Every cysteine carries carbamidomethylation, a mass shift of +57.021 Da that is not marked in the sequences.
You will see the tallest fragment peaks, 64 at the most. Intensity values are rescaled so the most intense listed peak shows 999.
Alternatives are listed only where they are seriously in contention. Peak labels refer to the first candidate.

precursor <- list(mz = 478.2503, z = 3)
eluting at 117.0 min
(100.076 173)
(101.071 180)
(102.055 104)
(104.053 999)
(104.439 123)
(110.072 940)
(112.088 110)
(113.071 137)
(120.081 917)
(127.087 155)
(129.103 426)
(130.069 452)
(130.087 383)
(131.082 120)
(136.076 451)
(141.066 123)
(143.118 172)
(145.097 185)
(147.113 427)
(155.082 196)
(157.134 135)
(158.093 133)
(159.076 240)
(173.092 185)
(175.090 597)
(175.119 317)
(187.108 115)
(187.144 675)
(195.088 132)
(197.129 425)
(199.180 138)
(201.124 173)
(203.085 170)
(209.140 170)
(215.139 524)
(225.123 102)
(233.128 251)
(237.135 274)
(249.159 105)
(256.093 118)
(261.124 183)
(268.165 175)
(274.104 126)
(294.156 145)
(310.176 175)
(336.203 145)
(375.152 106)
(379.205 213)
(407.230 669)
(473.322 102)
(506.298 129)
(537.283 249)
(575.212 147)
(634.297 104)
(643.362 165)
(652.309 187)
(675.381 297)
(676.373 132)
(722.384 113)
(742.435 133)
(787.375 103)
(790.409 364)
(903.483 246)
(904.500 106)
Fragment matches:
104.053,immonium M
110.072,immonium H
129.103,y1-H2O
130.087,y1-NH3
136.076,immonium Y
147.113,y1
175.090,a2
203.085,b2
256.093,internal-GTD-H2O
274.104,internal-GTD
310.176,y2
336.203,internal-VHV
375.152,internal-TGTD
407.230,y3
506.298,y4
643.362,y5
Candidate peptides:
  MATGTDIVHVPYK at M+1: 90%
Modifications: none
Formula: C64H102N16O19S
Bond coverage: 6 of 12
Precursor neutral mass: 1431.729 Da (M+1 peak)

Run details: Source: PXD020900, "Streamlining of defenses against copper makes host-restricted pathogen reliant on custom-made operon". The sample originates from Bordetella bronchiseptica. Proteolysis was carried out with trypsin. The instrument in this experiment was Q Exactive.